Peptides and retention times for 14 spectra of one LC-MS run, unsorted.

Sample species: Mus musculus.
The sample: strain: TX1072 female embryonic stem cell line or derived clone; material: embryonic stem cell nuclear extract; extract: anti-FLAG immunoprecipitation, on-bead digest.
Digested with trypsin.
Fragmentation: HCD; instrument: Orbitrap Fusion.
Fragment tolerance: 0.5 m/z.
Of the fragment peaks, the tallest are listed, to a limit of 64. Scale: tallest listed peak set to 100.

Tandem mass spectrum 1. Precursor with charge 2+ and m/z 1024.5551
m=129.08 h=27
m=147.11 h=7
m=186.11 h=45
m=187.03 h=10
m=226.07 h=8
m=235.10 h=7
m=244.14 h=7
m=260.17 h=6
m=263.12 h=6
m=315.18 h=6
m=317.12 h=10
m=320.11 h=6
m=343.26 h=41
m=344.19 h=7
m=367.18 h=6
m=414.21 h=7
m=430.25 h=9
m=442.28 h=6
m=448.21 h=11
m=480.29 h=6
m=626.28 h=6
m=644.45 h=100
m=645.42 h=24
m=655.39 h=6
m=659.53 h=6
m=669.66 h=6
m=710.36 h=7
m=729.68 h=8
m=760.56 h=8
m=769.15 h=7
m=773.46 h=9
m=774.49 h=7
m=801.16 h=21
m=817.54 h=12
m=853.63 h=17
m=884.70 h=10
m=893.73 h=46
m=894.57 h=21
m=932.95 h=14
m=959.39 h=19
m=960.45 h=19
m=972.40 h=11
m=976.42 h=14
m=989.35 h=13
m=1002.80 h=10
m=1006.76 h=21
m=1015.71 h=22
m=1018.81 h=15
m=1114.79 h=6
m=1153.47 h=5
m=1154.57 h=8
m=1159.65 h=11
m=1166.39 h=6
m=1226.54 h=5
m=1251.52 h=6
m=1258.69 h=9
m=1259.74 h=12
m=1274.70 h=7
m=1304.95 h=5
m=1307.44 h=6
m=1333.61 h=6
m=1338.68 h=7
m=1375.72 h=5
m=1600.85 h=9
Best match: MMGKPQTSGAYVLNKVPVK [high, 99%]
Peak assignments: 129.08 y1-H2O; 147.11 y1; 235.10 a2; 263.12 b2; 320.11 b3; 343.26 y3; 430.25 b4-H2O; 442.28 y4; 448.21 b4; 626.28 b12^2+; 655.39 b6-H2O; 801.16 y15^2+; 853.63 b16^2+; 884.70 y17-H2O^2+; 893.73 y17^2+; 959.39 y18^2+; 972.40 b10-NH3; 989.35 b10; 1015.71 parent-H2O^2+; 1251.52 b12; 1274.70 y12; 1375.72 y13; 1600.85 y15
Eluted at 29.4 min

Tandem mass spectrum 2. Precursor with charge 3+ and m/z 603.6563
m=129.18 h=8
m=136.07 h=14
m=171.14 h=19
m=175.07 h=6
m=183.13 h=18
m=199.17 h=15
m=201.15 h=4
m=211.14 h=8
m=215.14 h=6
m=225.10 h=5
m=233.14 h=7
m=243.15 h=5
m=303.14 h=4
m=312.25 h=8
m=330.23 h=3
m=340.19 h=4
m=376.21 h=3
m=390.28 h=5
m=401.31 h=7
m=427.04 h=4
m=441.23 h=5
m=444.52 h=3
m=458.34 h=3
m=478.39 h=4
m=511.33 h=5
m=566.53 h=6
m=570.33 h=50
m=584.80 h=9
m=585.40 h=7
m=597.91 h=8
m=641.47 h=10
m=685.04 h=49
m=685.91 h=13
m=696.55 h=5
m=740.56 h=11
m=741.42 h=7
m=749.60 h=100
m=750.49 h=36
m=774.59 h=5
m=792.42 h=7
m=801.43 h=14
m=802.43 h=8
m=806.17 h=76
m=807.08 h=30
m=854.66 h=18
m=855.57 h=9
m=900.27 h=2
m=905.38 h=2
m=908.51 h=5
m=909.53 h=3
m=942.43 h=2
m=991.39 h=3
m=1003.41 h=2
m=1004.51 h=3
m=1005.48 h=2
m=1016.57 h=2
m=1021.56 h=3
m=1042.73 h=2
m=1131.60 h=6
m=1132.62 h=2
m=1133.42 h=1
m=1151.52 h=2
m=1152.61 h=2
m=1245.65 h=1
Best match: TPIESLFIEATERFR [high, 99%]
Peak assignments: 171.14 a2; 175.07 y1; 199.17 b2; 312.25 b3; 441.23 b4; 478.39 y3; 570.33 y14^3+; 584.80 y9^2+; 597.91 parent-H2O^3+; 641.47 b6 or y10^2+; 685.04 y11^2+; 740.56 y12-H2O^2+; 749.60 y12^2+; 806.17 y13^2+; 854.66 y14^2+; 908.51 y7; 909.53 y7 13C; 1021.56 y8
Eluted at 88.9 min

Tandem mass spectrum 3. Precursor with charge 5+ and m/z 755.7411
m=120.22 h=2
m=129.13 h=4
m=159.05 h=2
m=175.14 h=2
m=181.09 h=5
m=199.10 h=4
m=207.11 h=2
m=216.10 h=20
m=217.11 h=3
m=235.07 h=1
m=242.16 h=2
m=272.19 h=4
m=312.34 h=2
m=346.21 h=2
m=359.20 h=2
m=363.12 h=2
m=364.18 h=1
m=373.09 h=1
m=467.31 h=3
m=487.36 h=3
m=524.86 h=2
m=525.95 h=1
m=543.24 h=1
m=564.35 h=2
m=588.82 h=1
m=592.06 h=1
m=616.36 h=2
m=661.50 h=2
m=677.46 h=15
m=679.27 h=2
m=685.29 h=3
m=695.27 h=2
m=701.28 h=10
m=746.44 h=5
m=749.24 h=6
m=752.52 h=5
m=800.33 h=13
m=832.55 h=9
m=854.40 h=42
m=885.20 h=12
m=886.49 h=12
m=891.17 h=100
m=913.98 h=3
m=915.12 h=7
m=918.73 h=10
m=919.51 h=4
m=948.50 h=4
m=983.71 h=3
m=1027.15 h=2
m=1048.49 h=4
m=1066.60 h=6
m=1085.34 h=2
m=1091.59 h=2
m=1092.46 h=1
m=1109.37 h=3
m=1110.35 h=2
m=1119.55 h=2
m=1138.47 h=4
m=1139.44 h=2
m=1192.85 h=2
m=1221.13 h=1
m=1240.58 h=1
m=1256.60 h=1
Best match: SQFSESESRSPLEEESHSTWMFKDSTEEKSPR [high, 99%]
Peak assignments: 120.22 immonium F; 199.10 b2-NH3; 216.10 b2; 272.19 y2; 467.31 y8^2+; 487.36 y4; 616.36 y5; 854.40 a8; 915.12 y15^2+; 983.71 y16^2+; 1027.15 y17^2+; 1048.49 y9; 1091.59 y18^2+; 1109.37 y28^3+
Eluted at 35.6 min

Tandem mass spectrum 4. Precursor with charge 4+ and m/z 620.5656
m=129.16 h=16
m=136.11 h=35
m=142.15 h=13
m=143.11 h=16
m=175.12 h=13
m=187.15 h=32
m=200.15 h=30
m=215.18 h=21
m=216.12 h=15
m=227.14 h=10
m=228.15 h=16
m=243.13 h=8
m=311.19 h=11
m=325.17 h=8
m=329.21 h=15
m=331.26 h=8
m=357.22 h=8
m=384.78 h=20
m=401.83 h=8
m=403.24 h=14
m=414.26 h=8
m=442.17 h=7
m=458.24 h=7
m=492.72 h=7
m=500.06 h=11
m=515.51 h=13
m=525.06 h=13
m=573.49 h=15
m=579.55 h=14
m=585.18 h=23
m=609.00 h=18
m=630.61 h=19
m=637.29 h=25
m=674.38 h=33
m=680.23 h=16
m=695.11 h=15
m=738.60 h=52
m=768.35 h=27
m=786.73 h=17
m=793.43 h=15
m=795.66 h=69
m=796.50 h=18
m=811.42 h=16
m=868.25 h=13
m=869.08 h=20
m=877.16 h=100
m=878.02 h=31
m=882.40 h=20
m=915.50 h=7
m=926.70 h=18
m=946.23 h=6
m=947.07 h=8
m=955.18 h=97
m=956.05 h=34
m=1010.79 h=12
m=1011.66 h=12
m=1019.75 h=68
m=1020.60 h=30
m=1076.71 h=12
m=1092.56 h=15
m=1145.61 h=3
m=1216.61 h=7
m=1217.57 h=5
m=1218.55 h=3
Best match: LTNLEGVYNSETEKLRNDVER [high, 99%]
Peak assignments: 136.11 immonium Y; 175.12 y1; 187.15 a2; 215.18 b2; 311.19 b3-H2O; 329.21 b3; 403.24 y3; 414.26 a4; 442.17 b4; 492.72 y12^3+; 515.51 y8^2+; 585.18 y14^3+; 630.61 y10^2+; 637.29 y16^3+; 680.23 y17^3+; 695.11 y11^2+; 738.60 y12^2+; 795.66 y13^2+; 877.16 y14^2+; 915.50 b16-H2O^2+; 926.70 y15^2+; 946.23 y16-H2O^2+; 955.18 y16^2+; 1019.75 y17^2+
Eluted at 48.3 min

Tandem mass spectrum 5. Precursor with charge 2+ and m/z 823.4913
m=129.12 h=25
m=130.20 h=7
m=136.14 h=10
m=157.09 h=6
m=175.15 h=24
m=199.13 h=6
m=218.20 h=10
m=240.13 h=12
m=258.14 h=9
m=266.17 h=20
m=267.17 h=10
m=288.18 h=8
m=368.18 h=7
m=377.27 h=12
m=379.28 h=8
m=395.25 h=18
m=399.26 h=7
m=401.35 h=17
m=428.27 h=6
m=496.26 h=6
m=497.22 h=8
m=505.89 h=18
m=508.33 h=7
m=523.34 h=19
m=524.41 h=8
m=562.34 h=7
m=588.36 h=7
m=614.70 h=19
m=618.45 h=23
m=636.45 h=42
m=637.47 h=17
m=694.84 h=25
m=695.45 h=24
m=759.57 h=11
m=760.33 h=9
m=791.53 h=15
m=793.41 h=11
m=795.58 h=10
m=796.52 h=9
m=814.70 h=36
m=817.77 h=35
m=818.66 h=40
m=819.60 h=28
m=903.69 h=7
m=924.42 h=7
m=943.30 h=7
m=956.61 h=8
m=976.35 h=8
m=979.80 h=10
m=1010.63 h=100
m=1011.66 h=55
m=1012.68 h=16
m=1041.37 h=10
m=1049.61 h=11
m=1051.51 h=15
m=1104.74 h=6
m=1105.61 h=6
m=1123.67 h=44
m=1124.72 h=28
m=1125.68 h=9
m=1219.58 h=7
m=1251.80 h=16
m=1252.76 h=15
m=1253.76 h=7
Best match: KEHKLPNVALDLLR [high, 98%]
Peak assignments: 157.09 y1-H2O; 175.15 y1; 240.13 b2-H2O; 258.14 b2; 288.18 y2; 377.27 b3-H2O; 395.25 b3; 401.35 y3; 505.89 y9^2+; 523.34 b4; 524.41 b4 13C; 562.34 y10^2+; 618.45 b5-H2O; 636.45 b5; 637.47 b5 13C; 759.57 y13^2+; 814.70 parent-H2O^2+; 1010.63 y9; 1011.66 y9 13C; 1105.61 y10-H2O; 1123.67 y10; 1124.72 y10 13C; 1251.80 y11; 1252.76 y11 13C
Eluted at 37.3 min

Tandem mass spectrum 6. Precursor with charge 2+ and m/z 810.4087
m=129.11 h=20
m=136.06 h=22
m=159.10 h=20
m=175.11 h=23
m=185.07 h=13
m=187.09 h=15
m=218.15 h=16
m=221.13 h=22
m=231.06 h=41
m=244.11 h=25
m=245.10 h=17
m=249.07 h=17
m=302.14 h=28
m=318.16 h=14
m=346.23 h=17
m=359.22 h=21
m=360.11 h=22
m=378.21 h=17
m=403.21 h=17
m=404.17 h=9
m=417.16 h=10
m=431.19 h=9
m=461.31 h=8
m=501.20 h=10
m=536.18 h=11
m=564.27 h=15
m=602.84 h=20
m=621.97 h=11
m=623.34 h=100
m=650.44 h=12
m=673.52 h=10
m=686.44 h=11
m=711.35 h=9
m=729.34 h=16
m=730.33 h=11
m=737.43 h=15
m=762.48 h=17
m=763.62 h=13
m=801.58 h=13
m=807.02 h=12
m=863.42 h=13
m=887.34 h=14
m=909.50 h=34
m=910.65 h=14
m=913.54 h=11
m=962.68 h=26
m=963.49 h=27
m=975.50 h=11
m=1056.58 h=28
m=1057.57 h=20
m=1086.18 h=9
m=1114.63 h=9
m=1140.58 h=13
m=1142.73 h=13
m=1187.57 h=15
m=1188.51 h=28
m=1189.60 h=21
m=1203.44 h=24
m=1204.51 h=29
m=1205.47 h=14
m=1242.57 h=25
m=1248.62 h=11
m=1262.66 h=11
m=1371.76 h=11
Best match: FTEWFFSTIDKKA [high, 99%]
Peak assignments: 159.10 immonium W; 218.15 y2; 221.13 a2; 231.06 b2-H2O; 249.07 b2; 346.23 y3; 360.11 b3-H2O; 378.21 b3; 461.31 y4; 536.18 a4; 564.27 b4; 621.97 y10^2+; 686.44 y11^2+; 711.35 b5; 762.48 y7; 801.58 parent-H2O^2+; 909.50 y8; 910.65 y8 13C; 1056.58 y9; 1057.57 y9 13C; 1242.57 y10; 1371.76 y11
Eluted at 67.7 min

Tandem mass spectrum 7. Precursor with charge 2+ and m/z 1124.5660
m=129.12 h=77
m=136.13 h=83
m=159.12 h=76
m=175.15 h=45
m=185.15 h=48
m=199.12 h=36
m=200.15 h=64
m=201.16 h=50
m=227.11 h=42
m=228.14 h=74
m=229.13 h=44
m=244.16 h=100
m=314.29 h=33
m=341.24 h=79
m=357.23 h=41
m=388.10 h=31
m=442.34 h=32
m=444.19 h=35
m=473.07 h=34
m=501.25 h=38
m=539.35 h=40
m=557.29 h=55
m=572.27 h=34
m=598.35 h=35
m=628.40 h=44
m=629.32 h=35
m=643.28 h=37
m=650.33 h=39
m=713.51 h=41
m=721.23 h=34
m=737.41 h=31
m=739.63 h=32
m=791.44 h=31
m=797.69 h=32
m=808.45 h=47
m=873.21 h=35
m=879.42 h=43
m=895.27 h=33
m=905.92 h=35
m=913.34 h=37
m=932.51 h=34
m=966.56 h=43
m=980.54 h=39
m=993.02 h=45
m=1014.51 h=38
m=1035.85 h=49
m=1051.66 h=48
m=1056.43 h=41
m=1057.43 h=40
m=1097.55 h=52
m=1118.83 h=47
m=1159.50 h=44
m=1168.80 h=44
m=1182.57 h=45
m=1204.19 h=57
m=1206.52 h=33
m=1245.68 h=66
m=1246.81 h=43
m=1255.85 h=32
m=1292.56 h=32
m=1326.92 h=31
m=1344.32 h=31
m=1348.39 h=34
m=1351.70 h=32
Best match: NLITDICTEQCTLSDQLLPK [high, 99%]
Peak assignments: 129.12 y1-H2O; 200.15 a2; 228.14 b2; 244.16 y2; 341.24 b3; 357.23 y3; 442.34 b4; 557.29 b5; 598.35 y5; 713.51 y6; 1014.51 y9; 1245.68 y11; 1246.81 y11 13C
Eluted at 111.3 min

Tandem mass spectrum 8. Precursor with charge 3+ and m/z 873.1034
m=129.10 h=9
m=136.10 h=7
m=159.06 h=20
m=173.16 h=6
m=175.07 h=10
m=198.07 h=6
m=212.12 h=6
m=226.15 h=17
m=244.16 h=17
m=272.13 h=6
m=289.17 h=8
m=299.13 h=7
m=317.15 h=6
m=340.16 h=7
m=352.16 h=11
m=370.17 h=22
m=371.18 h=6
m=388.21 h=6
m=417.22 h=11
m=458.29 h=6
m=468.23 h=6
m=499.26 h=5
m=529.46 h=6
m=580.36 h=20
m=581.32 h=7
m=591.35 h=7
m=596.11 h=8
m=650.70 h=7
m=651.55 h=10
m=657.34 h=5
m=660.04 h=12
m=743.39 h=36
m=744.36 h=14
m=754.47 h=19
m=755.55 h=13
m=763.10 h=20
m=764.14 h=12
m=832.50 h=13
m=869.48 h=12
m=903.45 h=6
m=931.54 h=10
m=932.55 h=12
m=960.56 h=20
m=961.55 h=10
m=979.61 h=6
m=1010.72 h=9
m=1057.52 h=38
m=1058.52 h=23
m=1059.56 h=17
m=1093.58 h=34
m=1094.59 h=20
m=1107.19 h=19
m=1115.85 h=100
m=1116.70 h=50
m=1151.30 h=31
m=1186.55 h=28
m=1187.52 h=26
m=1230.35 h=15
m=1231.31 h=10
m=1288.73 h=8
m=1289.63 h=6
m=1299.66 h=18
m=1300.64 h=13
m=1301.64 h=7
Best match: GTGTAPLRPGANPQLEWQYYQNR [high, 99%]
Peak assignments: 136.10 immonium Y; 175.07 y1; 198.07 b3-H2O; 272.13 y2-NH3; 289.17 y2; 299.13 b4-H2O; 317.15 b4; 370.17 b5-H2O; 371.18 b5-H2O 13C; 388.21 b5; 417.22 y3; 529.46 y7^2+; 580.36 y4; 581.32 y4 13C; 596.11 b13^2+; 660.04 b14^2+; 743.39 y5; 744.36 y5 13C; 754.47 b8; 763.10 y11^2+; 932.55 y15^2+; 979.61 b11; 1010.72 y16^2+ or b19-H2O^2+; 1057.52 y7; 1058.52 y7 13C; 1093.58 b12; 1094.59 b12 13C; 1115.85 y18^2+; 1151.30 y19^2+; 1186.55 y8; 1187.52 y8 13C; 1230.35 y21^2+; 1299.66 y9; 1300.64 y9 13C
Eluted at 49.8 min

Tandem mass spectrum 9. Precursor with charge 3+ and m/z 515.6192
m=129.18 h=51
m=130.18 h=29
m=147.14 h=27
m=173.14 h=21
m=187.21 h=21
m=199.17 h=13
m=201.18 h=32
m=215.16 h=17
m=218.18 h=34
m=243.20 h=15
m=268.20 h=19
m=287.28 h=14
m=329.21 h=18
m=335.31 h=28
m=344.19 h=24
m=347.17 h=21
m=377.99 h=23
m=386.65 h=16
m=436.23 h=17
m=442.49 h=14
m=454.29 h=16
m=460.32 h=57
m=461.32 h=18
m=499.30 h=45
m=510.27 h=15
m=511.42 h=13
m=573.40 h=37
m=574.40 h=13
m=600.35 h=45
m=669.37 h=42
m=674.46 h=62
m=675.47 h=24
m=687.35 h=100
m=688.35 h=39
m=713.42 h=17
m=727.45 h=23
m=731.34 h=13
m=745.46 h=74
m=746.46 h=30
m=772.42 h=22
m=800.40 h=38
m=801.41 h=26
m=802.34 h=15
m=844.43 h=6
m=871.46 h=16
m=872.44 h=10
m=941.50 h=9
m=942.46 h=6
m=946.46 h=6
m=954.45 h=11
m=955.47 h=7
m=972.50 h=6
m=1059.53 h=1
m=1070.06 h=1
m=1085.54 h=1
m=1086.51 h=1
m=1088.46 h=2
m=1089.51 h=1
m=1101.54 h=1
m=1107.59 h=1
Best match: QRWESIATILEAK [high, 98%]
Peak assignments: 129.18 y1-H2O; 147.14 y1; 201.18 y2-NH3; 218.18 y2; 268.20 b2-NH3; 287.28 y5^2+; 344.19 b5^2+; 347.17 y3; 436.23 b7^2+; 454.29 b3-NH3; 460.32 y4; 461.32 y4 13C; 573.40 y5; 574.40 y5 13C; 600.35 b4; 669.37 b5-H2O; 674.46 y6; 675.47 y6 13C; 687.35 b5; 688.35 b5 13C; 727.45 y7-H2O; 745.46 y7; 746.46 y7 13C; 800.40 b6; 871.46 b7; 872.44 b7 13C; 972.50 b8; 1085.54 b9
Eluted at 59.1 min

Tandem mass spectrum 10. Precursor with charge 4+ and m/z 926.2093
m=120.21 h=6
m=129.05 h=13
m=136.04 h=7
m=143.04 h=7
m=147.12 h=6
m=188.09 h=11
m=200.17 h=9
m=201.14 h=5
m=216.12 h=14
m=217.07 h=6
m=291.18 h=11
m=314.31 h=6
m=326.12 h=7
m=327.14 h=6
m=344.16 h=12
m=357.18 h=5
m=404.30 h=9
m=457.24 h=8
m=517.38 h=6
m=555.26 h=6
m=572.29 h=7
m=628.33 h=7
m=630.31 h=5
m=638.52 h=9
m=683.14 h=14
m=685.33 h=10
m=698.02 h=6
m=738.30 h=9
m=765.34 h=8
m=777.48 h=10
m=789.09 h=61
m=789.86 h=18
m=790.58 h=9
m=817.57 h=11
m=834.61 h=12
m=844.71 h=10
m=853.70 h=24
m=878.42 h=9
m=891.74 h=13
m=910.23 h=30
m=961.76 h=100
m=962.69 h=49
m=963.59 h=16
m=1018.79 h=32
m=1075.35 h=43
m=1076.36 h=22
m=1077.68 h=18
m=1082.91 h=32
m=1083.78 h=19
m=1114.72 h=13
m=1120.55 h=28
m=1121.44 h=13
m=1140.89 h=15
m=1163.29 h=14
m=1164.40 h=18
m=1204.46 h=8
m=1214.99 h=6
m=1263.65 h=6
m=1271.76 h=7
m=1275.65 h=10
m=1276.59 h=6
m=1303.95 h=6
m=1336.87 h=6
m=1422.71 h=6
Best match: NTQLDLMSKEDFMNICIEPDTVSKGDFIIIGSK [high, 99%]
Peak assignments: 120.21 immonium F; 129.05 y1-H2O; 147.12 y1; 188.09 a2; 216.12 b2; 291.18 y3; 326.12 b3-H2O; 344.16 b3; 404.30 y4; 457.24 b4; 517.38 y5; 555.26 b5-NH3; 572.29 b5; 630.31 y6; 638.52 b11^2+; 683.14 y13^2+; 685.33 b6; 777.48 y7; 789.09 y15^2+; 834.61 b14^2+; 844.71 y16-H2O^2+; 853.70 y16^2+; 910.23 y17^2+; 961.76 y18^2+; 1075.35 y20^2+; 1077.68 y10; 1082.91 y29^3+; 1120.55 y30^3+; 1140.89 y21^2+; 1163.29 y31^3+; 1263.65 y12; 1271.76 y23^2+; 1275.65 b11; 1276.59 b11 13C; 1422.71 b12
Eluted at 100.1 min

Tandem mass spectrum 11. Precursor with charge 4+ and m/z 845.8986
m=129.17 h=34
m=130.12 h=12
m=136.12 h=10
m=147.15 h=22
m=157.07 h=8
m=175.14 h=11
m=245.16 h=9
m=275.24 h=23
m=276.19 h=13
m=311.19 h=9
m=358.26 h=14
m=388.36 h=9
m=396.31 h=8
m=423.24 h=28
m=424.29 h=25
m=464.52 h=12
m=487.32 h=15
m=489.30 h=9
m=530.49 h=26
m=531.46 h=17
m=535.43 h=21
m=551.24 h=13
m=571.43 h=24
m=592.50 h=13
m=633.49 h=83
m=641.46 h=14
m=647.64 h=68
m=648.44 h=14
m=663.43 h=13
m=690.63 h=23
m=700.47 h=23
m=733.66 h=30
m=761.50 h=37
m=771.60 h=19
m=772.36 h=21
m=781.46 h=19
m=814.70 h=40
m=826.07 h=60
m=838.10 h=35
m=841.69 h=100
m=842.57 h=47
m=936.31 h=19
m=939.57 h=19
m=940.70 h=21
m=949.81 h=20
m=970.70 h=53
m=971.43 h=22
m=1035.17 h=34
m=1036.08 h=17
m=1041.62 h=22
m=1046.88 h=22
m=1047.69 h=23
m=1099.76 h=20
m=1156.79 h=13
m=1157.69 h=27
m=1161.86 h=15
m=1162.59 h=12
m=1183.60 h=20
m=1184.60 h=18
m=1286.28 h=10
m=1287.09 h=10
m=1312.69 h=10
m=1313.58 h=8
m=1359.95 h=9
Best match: RYVSGKRPDYAPMESSDEEDEEFQFIKK [high, 99%]
Peak assignments: 129.17 a1 or y1-H2O; 136.12 immonium Y; 147.15 y1; 275.24 y2; 388.36 y3; 489.30 b4-NH3; 530.49 b9^2+; 535.43 y4; 551.24 b14^3+; 592.50 y9^2+; 647.64 b11^2+ or b17^3+; 663.43 y5; 733.66 b19^3+; 761.50 b13^2+; 814.70 b21^3+; 826.07 b14^2+; 841.69 parent-H2O^4+; 939.57 y7; 970.70 b17^2+; 1035.17 b18^2+; 1041.62 b9-H2O; 1099.76 b19^2+; 1161.86 y19^2+; 1183.60 y9; 1184.60 y9 13C; 1286.28 b22^2+; 1312.69 y10; 1313.58 y10 13C; 1359.95 b23^2+
Eluted at 36.0 min

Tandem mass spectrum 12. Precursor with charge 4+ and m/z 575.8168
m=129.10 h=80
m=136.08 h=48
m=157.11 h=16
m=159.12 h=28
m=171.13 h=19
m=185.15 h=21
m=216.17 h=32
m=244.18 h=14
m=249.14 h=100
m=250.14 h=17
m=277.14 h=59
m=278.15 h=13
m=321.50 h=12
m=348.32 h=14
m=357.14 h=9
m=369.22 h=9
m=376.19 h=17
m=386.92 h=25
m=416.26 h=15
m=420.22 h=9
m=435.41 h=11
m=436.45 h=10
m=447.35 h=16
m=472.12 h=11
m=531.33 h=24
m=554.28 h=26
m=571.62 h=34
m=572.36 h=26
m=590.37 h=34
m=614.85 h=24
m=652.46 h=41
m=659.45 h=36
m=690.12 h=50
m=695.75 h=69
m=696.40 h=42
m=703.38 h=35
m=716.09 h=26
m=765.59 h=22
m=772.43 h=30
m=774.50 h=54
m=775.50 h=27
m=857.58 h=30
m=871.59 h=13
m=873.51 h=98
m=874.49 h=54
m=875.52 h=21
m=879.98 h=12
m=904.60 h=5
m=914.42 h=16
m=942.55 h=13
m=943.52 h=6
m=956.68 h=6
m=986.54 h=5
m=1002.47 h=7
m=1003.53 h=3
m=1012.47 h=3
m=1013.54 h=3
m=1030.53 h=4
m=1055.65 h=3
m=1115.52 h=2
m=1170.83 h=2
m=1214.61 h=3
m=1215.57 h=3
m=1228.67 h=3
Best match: SKEELSQAEKDLAVLQDKLR [high, 99%]
Peak assignments: 157.11 y1-H2O; 216.17 b2; 386.92 y6^2+; 416.26 y3; 472.12 y8^2+; 531.33 y4; 571.62 parent-H2O^4+; 572.36 y15^3+; 659.45 y5; 695.75 y18^3+; 772.43 y6; 857.58 y15^2+; 871.59 y7; 873.51 b8; 874.49 b8 13C; 914.42 y16^2+; 942.55 y8; 943.52 y8 13C; 1002.47 b9; 1003.53 b9 13C; 1055.65 y9; 1170.83 y10; 1228.67 b11-NH3
Eluted at 51.7 min

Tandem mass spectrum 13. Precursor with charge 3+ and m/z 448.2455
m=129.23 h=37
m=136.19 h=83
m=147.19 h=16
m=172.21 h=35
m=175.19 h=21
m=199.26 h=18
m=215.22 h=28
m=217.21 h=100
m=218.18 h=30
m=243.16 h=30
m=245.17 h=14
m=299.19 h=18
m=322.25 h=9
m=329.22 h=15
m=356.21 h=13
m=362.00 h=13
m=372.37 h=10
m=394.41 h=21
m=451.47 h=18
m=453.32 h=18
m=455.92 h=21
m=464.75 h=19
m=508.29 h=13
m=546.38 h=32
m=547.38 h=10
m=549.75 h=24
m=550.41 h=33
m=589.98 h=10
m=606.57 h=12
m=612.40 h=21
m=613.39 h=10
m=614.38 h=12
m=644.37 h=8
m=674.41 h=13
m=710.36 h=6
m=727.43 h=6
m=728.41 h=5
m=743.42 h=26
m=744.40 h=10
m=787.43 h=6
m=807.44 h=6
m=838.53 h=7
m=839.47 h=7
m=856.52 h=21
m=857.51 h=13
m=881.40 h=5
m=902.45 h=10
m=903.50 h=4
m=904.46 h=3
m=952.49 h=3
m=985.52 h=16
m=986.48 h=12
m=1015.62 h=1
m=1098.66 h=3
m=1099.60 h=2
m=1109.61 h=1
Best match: MILEIMHKEAK [high, 99%]
Peak assignments: 129.23 y1-H2O; 147.19 y1; 217.21 a2; 218.18 y2; 245.17 b2; 329.22 y3-H2O or y8^3+; 372.37 y6^2+; 549.75 y9^2+; 589.98 b10-H2O^2+; 606.57 y10^2+; 612.40 y5; 613.39 y5 13C; 743.42 y6; 744.40 y6 13C; 838.53 y7-H2O; 839.47 y7-NH3; 856.52 y7; 857.51 y7 13C; 985.52 y8; 986.48 y8 13C; 1098.66 y9; 1099.60 y9 13C
Eluted at 24.0 min

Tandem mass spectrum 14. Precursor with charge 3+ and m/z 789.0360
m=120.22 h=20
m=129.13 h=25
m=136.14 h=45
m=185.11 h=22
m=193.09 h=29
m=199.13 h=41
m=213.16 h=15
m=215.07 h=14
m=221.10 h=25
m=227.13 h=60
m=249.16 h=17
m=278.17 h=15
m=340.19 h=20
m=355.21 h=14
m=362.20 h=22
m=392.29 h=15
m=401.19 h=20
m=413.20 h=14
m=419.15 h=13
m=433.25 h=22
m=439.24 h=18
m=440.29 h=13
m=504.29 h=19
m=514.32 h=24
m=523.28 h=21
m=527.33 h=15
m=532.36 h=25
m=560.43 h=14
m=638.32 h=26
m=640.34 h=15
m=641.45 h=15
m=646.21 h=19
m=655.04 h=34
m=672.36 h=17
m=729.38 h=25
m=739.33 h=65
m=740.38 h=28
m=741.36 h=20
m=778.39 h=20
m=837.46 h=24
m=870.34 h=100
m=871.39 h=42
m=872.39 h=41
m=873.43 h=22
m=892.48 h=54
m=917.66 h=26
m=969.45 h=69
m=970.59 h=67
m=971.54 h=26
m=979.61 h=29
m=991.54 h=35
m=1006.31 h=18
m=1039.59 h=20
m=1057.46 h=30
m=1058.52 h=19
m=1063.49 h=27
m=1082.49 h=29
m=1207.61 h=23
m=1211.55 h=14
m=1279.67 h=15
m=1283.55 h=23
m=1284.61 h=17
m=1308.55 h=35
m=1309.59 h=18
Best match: GYPTITGGYFPEIVMTDMNMK [high, 99%]
Peak assignments: 120.22 immonium F; 129.13 y1-H2O; 136.14 immonium Y; 193.09 a2; 221.10 b2; 278.17 y2; 392.29 y3; 401.19 b4-H2O; 419.15 b4; 504.29 a5; 514.32 b5-H2O; 523.28 y4; 532.36 b5; 638.32 y5; 655.04 y11^2+; 672.36 b7-H2O; 729.38 b8-H2O; 739.33 y6; 740.38 y6 13C; 870.34 y7; 871.39 y7 13C; 892.48 b9-H2O; 917.66 y16^2+; 969.45 y8; 1057.46 b10; 1058.52 b10 13C; 1082.49 y9; 1211.55 y10; 1283.55 b12; 1284.61 b12 13C; 1308.55 y11; 1309.59 y11 13C
Eluted at 103.6 min